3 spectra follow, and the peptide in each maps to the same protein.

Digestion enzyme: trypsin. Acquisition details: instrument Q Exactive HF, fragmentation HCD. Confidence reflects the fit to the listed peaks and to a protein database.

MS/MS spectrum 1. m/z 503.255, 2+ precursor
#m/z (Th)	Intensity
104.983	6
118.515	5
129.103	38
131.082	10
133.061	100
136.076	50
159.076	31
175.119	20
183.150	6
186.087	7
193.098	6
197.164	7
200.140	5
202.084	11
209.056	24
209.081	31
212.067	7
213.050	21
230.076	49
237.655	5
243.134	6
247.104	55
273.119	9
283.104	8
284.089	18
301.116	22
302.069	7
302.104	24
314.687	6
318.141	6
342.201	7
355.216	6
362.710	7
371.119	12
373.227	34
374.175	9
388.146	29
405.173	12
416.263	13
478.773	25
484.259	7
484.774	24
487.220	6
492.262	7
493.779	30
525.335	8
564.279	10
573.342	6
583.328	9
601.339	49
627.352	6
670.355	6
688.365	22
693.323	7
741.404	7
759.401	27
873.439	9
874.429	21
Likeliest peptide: KMIEVSANN
ID confidence: confident
Peak labels: 131.08 = int. SA-CO | 133.06 = y1 | 159.08 = int. SA | 186.09 = int. AN | 230.08 = y2-NH3 | 243.13 = int. IE | 247.10 = y2 | 273.12 = int. SAN | 301.12 = y3-NH3 | 318.14 = y3 | 342.20 = int. IEV | 355.22 = b3-H2O | 373.23 = b3 | 374.18 = int. MIE | 388.15 = y4-NH3 | 405.17 = y4 | 484.26 = b4-H2O | 487.22 = y5-NH3 | 573.34 = a5 | 583.33 = b5-H2O | 601.34 = b5 | 670.36 = b6-H2O | 688.37 = b6 | 759.40 = b7

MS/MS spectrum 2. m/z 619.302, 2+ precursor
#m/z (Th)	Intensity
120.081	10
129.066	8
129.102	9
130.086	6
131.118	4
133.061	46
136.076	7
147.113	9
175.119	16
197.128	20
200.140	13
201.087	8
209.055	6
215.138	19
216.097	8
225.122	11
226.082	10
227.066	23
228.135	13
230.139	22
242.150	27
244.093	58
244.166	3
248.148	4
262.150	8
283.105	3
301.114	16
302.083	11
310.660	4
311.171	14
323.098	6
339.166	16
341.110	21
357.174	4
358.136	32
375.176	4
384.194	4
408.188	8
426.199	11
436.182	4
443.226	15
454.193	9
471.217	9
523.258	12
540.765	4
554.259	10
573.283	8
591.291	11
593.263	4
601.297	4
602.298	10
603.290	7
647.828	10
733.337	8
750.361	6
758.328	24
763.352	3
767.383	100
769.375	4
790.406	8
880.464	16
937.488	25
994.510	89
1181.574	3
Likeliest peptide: DQGGIFPGYQR
ID confidence: confident
Peak labels: 120.08 = Imm-F | 136.08 = Imm-Y | 175.12 = y1 | 216.10 = a2 | 226.08 = b2-H2O | 227.07 = b2-NH3 | 228.14 = int. GGI | 244.09 = b2 | 283.11 = b3-H2O | 301.11 = b3 | 310.66 = y5++ | 341.11 = b4-NH3 | 358.14 = b4 | 384.19 = y6++ | 443.23 = a5 | 454.19 = b5-NH3 | 471.22 = b5 | 523.26 = y4 | 603.29 = y5-NH3 | 750.36 = y6-NH3 | 767.38 = y6 | 880.46 = y7 | 937.49 = y8 | 994.51 = y9

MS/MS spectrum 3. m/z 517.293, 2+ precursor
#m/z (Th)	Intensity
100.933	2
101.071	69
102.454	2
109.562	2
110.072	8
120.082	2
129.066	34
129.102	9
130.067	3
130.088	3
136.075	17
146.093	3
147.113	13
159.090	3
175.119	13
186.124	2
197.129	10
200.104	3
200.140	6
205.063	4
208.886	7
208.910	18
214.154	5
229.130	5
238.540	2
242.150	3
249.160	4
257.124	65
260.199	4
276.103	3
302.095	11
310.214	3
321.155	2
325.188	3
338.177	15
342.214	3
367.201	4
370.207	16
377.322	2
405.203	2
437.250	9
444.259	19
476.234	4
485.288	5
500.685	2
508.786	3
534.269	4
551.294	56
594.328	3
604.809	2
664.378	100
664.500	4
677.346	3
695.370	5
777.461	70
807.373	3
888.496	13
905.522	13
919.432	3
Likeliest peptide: GAQIINVYR
ID confidence: confident
Peak labels: 101.07 = a2 | 129.07 = b2 | 136.08 = Imm-Y | 175.12 = y1 | 200.10 = int. AQ | 214.15 = int. QI-CO | 229.13 = a3 | 242.15 = int. QI | 257.12 = b3 | 321.16 = y2-NH3 | 342.21 = a4 | 370.21 = b4 | 437.25 = y3 | 534.27 = y4-NH3 | 551.29 = y4 | 664.38 = y5 | 777.46 = y6 | 888.50 = y7-NH3 | 905.52 = y7

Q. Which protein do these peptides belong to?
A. Gamma-glutamyl-gamma-aminobutyrate hydrolase (BSQ49_09420, A0A3Q8CA13, Liquorilactobacillus hordei).

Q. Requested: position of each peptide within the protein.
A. DQGGIFPGYQR (16-26), GAQIINVYR (117-125), KMIEVSANN (235-243).

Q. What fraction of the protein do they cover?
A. Coverage 12% (29/243 residues).